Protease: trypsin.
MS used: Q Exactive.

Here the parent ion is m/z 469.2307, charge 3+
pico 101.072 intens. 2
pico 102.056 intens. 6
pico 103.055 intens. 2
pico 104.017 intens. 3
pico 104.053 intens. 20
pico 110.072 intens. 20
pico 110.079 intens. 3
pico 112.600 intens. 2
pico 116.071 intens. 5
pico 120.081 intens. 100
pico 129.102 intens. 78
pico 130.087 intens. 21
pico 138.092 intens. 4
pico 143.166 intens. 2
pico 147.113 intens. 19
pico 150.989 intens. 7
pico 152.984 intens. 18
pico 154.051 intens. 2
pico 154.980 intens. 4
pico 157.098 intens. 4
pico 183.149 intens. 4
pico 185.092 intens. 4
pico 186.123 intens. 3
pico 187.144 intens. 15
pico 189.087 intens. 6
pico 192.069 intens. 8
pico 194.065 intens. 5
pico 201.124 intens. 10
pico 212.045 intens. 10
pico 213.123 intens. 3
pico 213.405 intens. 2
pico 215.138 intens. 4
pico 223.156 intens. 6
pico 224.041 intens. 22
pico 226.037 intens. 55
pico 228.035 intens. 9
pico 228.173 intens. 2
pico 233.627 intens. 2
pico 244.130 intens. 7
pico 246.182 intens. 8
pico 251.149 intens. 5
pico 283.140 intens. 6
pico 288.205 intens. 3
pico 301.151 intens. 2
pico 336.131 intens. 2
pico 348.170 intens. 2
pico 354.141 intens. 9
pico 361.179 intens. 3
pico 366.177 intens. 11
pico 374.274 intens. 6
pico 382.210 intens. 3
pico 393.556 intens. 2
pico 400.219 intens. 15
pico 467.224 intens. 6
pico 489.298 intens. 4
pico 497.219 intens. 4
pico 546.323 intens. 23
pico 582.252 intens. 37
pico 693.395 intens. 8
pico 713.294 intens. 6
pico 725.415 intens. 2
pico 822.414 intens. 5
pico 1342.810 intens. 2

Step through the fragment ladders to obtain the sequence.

For the precursor at m/z 469.2307 in charge state 3+, the neutral mass is 1404.670 Da.

Here is the y series, read from the C-terminus and starting from water plus a proton (19.018):
y1 147.113: +128.095 = K
y2 246.182: +99.069 = V
y3 374.274: +128.092 = K
y4 489.298: +115.024 = D
y5 546.323: +57.025 = G
y6 693.395: +147.072 = F
MH+ - last y ion: 712.28 = a gap (residues unknown)

Stepping through the b ions from the N-terminus, beginning from a proton (1.007):
b(n) 354.141: +353.134 = a gap (residues unknown)
b(n) 467.224: +113.083 = L/I
b(n) 582.252: +115.028 = D
b(n) 713.294: +131.042 = M

The steps fix [353.134 Da]LDMFGDKVK, where a mass stands for residues that they leave open. L stands for leucine or isoleucine, which have the same mass.

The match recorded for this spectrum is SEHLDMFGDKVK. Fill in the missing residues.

The gap of 353.134 is SEH, calculated 353.134.
Its calculated mass is 1404.671 Da, and the precursor gives 1404.670.

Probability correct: 0.99
Assignments: imm E 102.056, imm M 104.053, imm H 110.072, imm F 120.081, y1-H2O 129.102, y1-NH3 130.087, y1 147.113, a2 189.087, internal HL-CO 223.156, y2-H2O 228.173, internal DK 244.130, y2 246.182, internal HL 251.149, internal GDK 301.151, b3-H2O 336.131, b3 354.141, internal HLD 366.177, y3 374.274, internal GDKV 400.219, b4 467.224, y4 489.298, internal HLDM 497.219, y5 546.323, b5 582.252, y6 693.395, b6 713.294